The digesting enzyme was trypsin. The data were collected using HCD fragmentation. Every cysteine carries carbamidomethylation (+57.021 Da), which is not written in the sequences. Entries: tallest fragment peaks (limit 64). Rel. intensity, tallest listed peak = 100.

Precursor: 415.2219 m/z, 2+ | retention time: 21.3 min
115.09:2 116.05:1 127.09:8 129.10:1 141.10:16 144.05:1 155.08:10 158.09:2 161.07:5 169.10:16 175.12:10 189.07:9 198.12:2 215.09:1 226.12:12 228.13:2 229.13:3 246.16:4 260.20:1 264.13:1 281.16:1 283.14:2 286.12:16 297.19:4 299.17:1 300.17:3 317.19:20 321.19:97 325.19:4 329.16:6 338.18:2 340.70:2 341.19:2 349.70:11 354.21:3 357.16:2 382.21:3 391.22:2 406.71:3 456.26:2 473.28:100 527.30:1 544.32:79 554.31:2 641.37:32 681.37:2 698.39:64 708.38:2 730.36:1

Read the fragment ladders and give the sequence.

From precursor m/z 415.2219 and charge 2+, the neutral mass comes to 828.429 Da.

The y-ion series, read from the C-terminus, with a start of 19.018 (water plus a proton):
y1 175.12: +156.10 = R
y2 246.16: +71.04 = A
y3 317.19: +71.03 = A
y ion 473.28: +156.09 = tentatively R, or G + V, order unknown
y ion 544.32: +71.04 = A
y ion 641.37: +97.05 = P
y ion 698.39: +57.02 = G
From: last y ion; to: whole peptide (MH+); difference: 131.05 = M

From a start of one proton (1.007), the b ions read from the N-terminal end:
b2 189.07: +188.06 = tentatively G + M, or S + T, order unknown
b3 286.12: +97.05 = P
b4 357.16: +71.04 = A

Sequence with mass gaps: MGPA[gap 156.09]AAR.

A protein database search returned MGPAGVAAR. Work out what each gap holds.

156.09 = GV (calculated 156.090)
Calculated mass 828.428 Da; observed 828.429 Da.

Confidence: near certain
Annotated peaks: 473.28 is y5+ | 321.19 is y7++ | 544.32 is y6+ | 698.39 is y8+ | 641.37 is y7+ | 317.19 is y3+ | 286.12 is b3+ | 141.10 is int. PA-CO | 169.10 is int. PA | 226.12 is int. GPA | 349.70 is y8++ | 155.08 is int. GP | 175.12 is y1+ | 189.07 is b2+ | 127.09 is int. GP-CO | 329.16 is a4+ | 161.07 is a2+ | 246.16 is y2+ | 325.19 is int. PAGV | 406.71 is prec-NH3++ | 300.17 is y3-NH3+ | 229.13 is y2-NH3+ | 228.13 is int. AGV | 158.09 is y1-NH3+ | 283.14 is int. GPAG | 341.19 is y8-NH3++ | 357.16 is b4+ | 456.26 is y5-NH3+ | 681.37 is y8-NH3+ | 299.17 is int. AGVA | 527.30 is y6-NH3+